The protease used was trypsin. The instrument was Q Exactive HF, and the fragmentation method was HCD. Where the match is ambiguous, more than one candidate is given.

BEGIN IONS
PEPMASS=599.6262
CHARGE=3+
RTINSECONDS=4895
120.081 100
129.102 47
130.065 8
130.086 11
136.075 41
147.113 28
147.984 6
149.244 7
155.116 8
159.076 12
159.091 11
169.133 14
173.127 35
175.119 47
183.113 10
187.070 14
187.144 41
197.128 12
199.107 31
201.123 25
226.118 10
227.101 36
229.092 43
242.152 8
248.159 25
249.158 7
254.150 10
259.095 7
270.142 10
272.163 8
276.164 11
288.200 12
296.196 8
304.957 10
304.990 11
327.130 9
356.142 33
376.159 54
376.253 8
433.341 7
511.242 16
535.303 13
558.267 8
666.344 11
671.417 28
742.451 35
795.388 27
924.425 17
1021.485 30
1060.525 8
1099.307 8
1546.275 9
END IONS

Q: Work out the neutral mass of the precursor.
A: The calculation (m/z − 1.00728) × 3 returns 1795.857 Da.

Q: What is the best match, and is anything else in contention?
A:
1. NNFLSSLPEEMSSLTK, 0.99

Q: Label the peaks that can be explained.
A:
mz,ion
120.08,imm(F)
376.16,b3+
129.10,y1-H2O+
229.09,b2+
356.14,int PEE
1021.49,y9+
147.11,y1+
795.39,y7+
248.16,y2+
924.43,y8+
511.24,y9++
535.30,y5+
130.09,y1-NH3+
666.34,y6+
558.27,b5-H2O+